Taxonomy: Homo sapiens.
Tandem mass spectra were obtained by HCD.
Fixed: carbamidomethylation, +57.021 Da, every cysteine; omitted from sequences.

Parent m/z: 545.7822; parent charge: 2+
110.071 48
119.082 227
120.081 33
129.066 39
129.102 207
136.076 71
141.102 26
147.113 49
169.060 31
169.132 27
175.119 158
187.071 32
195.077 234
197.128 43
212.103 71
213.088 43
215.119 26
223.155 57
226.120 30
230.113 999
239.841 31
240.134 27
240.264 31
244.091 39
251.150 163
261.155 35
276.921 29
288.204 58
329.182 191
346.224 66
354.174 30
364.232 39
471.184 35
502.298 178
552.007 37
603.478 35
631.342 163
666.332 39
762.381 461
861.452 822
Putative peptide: TQVMELQNK
Certainty: 0.99
Mods: none | Molecular formula: C45H79N13O16S | Monoisotopic mass: 1089.5488 Da | Mass error: +0.9 ppm | Bonds covered: 6 of 8
Identified fragments:
m/z 147.113: y(1)
m/z 261.155: y(2)
m/z 502.298: y(4)
m/z 631.342: y(5)
m/z 762.381: y(6)
m/z 861.452: y(7)
m/z 230.113: b(2)
m/z 329.182: b(3)
m/z 129.102: y(1)-18
m/z 212.103: b(2)-18
m/z 213.088: b(2)-17